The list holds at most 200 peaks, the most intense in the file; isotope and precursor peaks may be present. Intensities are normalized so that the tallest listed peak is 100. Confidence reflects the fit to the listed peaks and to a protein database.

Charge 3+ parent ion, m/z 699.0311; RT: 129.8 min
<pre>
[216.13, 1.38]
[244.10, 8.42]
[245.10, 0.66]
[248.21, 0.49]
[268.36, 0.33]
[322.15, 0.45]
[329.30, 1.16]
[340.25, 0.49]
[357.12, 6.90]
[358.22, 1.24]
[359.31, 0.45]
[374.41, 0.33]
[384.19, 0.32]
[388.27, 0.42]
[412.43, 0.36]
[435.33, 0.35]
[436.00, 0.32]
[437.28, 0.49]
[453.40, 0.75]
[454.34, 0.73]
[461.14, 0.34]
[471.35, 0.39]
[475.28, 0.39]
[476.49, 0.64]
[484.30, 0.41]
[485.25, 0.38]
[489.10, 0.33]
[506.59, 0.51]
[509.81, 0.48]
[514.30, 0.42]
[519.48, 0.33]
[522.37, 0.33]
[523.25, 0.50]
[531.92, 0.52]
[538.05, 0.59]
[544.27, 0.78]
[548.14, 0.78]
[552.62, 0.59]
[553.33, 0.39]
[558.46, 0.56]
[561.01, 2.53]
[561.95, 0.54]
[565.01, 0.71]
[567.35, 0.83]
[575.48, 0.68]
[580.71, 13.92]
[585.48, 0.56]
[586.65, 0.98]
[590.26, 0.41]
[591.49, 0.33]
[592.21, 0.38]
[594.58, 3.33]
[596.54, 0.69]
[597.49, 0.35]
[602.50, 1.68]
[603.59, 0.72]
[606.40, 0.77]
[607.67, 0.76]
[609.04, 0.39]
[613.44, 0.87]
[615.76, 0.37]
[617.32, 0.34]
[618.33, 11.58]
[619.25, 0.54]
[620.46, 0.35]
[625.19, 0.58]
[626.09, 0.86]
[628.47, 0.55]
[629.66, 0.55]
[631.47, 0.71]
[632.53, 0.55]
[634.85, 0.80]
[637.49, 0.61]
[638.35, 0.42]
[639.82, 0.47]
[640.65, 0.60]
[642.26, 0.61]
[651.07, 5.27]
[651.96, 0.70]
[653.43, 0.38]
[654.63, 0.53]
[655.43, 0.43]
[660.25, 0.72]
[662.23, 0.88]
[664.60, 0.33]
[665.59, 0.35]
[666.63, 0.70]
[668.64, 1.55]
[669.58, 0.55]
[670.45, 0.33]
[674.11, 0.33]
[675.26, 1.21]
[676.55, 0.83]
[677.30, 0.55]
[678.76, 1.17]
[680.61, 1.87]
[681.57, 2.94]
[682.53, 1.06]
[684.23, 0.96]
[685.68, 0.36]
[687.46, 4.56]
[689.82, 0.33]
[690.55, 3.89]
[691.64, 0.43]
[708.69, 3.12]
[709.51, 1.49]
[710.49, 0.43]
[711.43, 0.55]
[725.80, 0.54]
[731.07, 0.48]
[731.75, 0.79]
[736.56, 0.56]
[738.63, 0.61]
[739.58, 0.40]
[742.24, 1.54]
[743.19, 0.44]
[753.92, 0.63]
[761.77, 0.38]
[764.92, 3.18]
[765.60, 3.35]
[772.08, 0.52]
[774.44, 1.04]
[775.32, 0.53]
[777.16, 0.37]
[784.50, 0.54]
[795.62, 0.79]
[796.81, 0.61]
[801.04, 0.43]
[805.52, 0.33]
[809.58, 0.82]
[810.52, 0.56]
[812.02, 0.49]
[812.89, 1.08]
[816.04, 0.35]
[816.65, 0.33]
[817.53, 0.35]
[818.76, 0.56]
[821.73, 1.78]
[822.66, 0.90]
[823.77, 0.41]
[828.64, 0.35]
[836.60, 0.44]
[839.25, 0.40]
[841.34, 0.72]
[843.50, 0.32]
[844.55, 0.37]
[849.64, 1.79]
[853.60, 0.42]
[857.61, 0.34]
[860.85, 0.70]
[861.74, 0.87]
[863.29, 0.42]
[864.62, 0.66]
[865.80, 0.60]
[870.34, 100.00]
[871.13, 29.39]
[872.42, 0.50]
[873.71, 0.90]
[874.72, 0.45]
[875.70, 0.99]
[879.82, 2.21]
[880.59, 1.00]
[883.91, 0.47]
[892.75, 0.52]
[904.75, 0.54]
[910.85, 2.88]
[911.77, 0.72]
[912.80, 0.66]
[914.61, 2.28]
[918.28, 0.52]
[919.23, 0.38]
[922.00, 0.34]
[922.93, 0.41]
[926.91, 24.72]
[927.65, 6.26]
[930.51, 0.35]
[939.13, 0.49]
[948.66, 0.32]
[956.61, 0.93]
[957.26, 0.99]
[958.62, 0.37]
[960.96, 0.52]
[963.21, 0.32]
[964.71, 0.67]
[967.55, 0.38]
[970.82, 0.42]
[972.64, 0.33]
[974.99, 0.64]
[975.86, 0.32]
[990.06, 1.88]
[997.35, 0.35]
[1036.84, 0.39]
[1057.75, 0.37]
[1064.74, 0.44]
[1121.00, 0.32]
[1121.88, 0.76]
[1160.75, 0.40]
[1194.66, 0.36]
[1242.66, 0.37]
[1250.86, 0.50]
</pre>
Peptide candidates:
  [Carbamidomethyl]-GELPILDLPADFERPAER (35%)
Fragment matches:
244.10 → b2
580.71 → y15^3
594.58 → y10^2
618.33 → y16^3
651.07 → y11^2
708.69 → y12^2
764.92 → y13^2
870.34 → y15^2
926.91 → y16^2

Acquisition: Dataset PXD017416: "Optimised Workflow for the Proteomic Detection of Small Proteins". The specimen is from Bacillus subtilis subsp. subtilis str. 168. Sample details: strain: 168 trp+; material: cells; extract: trypsin digest; method: LTQ Orbitrap Elite, CID. Peptides were produced with trypsin as the protease. Fragmentation was done with CID. Low-resolution MS/MS; allow 0.5 m/z on fragment masses.